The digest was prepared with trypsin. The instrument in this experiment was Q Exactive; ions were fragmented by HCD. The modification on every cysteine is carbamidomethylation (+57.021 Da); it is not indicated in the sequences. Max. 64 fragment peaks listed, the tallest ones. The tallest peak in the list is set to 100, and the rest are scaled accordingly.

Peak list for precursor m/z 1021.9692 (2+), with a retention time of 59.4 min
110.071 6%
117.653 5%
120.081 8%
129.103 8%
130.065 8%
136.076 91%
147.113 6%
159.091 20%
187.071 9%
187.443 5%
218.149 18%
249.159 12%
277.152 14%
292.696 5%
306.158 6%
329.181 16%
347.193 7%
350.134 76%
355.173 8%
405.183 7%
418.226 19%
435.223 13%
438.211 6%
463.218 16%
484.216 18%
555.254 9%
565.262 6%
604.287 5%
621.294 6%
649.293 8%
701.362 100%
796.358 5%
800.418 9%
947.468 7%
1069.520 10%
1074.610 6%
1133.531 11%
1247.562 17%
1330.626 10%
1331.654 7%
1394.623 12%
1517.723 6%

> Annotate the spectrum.
mz,ion
120.081,Imm-F
129.103,y1-18
136.076,Imm-Y
147.113,y1
159.091,Imm-W
187.071,b2
218.149,y2
249.159,internal-YI-28
277.152,internal-YI
329.181,y3-18
347.193,y3
350.134,b3
418.226,y4
435.223,a4
463.218,b4
484.216,internal-PWAE
555.254,internal-PWAEA
649.293,b5
701.362,y6
796.358,b6
800.418,y7
947.468,y8
1133.531,y10
1247.562,y11
1394.623,y12

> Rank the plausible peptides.
ADYIWFNGEM(ox)VPWAEAK
Chance of being right: 99%
Could also be: none in contention

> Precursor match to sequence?
theoretical_mz=1021.9695; error=-0.3 ppm.

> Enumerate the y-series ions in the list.
y1, y2, y3, y4, y6, y7, y8, y10, y11 and y12.

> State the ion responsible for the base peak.
The signal at m/z 701.362 is annotated y6: the last 6 residues (PWAEAK), charge 1+.